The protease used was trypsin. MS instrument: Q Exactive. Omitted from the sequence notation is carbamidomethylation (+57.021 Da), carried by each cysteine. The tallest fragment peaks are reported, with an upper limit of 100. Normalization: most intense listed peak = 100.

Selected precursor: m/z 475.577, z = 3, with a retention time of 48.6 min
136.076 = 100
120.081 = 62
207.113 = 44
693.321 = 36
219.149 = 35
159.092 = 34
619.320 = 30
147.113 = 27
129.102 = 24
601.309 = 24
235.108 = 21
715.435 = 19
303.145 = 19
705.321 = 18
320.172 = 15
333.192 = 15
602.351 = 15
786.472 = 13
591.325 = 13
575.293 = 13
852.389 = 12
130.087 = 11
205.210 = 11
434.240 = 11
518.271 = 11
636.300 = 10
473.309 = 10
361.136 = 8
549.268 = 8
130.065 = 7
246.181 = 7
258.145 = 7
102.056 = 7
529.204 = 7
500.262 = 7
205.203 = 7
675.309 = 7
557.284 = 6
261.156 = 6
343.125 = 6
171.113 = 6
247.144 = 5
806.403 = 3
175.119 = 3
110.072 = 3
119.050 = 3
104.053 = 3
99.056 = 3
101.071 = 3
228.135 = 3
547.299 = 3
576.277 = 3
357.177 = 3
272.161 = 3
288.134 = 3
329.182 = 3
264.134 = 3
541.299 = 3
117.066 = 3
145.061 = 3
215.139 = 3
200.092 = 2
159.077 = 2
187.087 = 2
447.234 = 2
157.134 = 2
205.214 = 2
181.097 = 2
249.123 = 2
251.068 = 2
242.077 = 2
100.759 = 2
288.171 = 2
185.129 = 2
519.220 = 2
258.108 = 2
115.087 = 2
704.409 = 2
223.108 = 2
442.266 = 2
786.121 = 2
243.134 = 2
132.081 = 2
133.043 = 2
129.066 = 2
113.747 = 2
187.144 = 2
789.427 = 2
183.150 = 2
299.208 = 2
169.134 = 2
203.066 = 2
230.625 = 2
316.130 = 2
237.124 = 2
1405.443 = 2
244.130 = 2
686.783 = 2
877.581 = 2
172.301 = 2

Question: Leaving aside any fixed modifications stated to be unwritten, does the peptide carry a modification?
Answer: No, none.

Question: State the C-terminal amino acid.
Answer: It is lysine (K).

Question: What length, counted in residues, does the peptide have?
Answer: Number of residues: 12.

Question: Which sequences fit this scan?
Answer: YRPTTLGSDTWK
Match probability: 99%
Runners-up: n/a

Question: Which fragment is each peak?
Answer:
- 117.066: int. GS-CO
- 129.102: y1-H2O
- 130.087: y1-NH3
- 136.076: imm(Y)
- 145.061: int. GS
- 147.113: y1
- 159.092: imm(W)
- 171.113: int. LG
- 187.144: int. TL-CO
- 203.066: int. SD
- 215.139: int. TL
- 258.145: int. LGS
- 272.161: int. TLG
- 288.134: int. TW
- 303.145: b2-NH3
- 320.172: b2
- 333.192: y2
- 361.136: int. GSDT
- 434.240: y3
- 500.262: b4-H2O
- 518.271: b4
- 549.268: y4
- 591.325: a5
- 601.309: b5-H2O
- 619.320: b5
- 636.300: y5
- 675.309: y6-H2O
- 693.321: y6
- 789.427: b7
- 806.403: y7
Apparently also in the isolation window: VFEEWNK, 2+, precursor 476.23. Ions: b2 247.144, y2 261.156, y3 447.234, y4 576.277, y5 705.321, y6 852.389